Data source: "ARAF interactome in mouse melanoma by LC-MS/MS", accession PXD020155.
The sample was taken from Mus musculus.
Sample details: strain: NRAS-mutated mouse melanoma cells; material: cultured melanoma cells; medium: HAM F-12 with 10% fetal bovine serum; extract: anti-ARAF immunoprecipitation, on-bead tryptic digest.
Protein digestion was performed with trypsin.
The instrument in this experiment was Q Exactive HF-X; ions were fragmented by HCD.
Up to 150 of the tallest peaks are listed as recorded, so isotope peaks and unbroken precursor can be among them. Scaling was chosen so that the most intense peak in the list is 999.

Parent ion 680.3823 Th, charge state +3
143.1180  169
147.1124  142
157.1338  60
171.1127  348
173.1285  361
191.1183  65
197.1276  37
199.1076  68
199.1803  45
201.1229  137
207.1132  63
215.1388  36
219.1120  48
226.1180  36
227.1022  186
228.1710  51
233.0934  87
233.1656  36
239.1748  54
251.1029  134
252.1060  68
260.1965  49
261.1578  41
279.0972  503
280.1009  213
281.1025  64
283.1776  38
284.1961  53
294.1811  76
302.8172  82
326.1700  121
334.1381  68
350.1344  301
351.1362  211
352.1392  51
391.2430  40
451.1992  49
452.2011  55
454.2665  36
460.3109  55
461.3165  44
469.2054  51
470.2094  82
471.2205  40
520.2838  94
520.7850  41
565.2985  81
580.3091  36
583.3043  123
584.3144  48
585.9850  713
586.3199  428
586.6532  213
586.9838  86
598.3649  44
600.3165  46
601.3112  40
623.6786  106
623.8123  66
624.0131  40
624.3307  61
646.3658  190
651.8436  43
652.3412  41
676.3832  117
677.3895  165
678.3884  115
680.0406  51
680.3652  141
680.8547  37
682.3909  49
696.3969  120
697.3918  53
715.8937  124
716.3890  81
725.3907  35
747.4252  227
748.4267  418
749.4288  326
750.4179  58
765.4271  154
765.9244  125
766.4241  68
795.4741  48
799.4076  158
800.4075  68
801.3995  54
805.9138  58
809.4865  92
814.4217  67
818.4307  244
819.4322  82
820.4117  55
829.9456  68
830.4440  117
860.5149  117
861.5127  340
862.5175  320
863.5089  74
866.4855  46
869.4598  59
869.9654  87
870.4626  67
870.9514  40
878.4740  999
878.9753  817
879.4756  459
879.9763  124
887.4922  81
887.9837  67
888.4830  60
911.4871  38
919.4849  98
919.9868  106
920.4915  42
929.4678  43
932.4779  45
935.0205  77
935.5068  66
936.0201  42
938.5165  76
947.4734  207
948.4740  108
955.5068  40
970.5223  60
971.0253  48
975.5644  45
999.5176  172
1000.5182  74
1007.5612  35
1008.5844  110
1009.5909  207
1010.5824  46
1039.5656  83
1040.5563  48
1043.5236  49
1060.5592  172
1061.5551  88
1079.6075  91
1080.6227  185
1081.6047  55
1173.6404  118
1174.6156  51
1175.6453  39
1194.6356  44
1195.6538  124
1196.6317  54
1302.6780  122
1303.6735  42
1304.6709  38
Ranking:
1) VAIPEVKEIIEGCIRQNK (confidence 0.99)
Monoisotopic mass: 2038.1245 Da | Intensity explained: 44% | Protein match: Serine/threonine-protein kinase WNK1 (Wnk1, P83741) | Organism: Mus musculus | Precursor neutral mass: 2038.125 Da
Peak identities: 143.1180 [a2+]; 147.1124 [y1+]; 171.1127 [b2+]; 261.1578 [y2+]; 284.1961 [b3+]; 326.1700 [PEV internal]; 454.2665 [PEVK internal]; 583.3043 [PEVKE internal]; 585.9850 [y15+++]; 586.3199 [y15+++ 13C]; 586.6532 [y15+++ 13C2]; 586.9838 [y15+++ 13C3]; 623.6786 [y16+++]; 624.0131 [y16+++ 13C]; 651.8436 [y11++]; 652.3412 [y11++ 13C]; 696.3969 [PEVKEI internal]; 715.8937 [y12++]; 716.3890 [y12++ 13C]; 765.4271 [y13++]; 765.9244 [y13++ 13C]; 766.4241 [y13++ 13C2]; 801.3995 [y7-NH3+]; 818.4307 [y7+]; 819.4322 [y7+ 13C]; 829.9456 [y14++]; 830.4440 [y14++ 13C]; 869.4598 [y15-H2O++]; 869.9654 [y15-NH3++]; 870.4626 [y15-NH3++ 13C]; 878.4740 [y15++]; 878.9753 [y15++ 13C]; 879.4756 [y15++ 13C2]; 879.9763 [y15++ 13C3]; 929.4678 [y8-H2O+]; 935.0205 [y16++]; 947.4734 [y8+]; 948.4740 [y8+ 13C]; 970.5223 [y17++]; 971.0253 [y17++ 13C]; 1043.5236 [y9-NH3+]; 1060.5592 [y9+]; 1061.5551 [y9+ 13C]; 1173.6404 [y10+]; 1302.6780 [y11+]; 1303.6735 [y11+ 13C]; 1304.6709 [y11+ 13C2]